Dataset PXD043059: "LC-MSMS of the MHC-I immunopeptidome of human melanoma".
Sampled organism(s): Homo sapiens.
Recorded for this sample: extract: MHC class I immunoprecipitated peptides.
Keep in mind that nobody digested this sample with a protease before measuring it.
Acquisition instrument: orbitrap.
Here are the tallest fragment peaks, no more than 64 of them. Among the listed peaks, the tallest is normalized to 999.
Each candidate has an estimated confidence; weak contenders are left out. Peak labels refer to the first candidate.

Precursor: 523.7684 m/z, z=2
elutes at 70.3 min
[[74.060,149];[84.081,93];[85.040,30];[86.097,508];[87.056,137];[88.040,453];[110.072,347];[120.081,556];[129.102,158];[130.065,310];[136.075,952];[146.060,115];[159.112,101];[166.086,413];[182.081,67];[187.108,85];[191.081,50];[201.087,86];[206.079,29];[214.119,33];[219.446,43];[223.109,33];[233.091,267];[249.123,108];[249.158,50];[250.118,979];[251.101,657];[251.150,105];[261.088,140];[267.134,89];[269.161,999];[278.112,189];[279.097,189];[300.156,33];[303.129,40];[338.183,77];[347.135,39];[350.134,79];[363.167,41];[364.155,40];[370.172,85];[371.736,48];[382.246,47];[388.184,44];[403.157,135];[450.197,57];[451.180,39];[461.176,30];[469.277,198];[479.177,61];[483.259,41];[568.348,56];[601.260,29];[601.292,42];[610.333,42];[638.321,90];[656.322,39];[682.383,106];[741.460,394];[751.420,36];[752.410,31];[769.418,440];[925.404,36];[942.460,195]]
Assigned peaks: 269.161 [y2], 382.246 [y3], 469.277 [y4], 568.348 [y5], 682.383 [y6], 769.418 [y7], 278.112 [b2], 251.150 [y2-H2O], 751.420 [y7-H2O], 261.088 [b2-NH3], 347.135 [b3-H2O], 461.176 [b4-H2O], 87.056 [a1], 250.118 [a2], 159.112 [int. VS-CO], 187.108 [int. VS], 214.119 [int. NV], 223.109 [int. YS-CO], 233.091 [int. YS-H2O], 251.101 [int. YS], 338.183 [int. SIH], 388.184 [int. SNVS], 86.097 [immonium L/I], 110.072 [immonium H], 136.075 [immonium Y]
Best match: NYSNVSIHL
Confidence in the match: secure
Other possibilities: none close
Formula: C46H71N13O15
Monoisotopic mass: 1045.5193 Da
Cleavages seen: 6 of 8
Species: Homo sapiens
Order not fixed by the main ion series: N1-Y2, H8-L9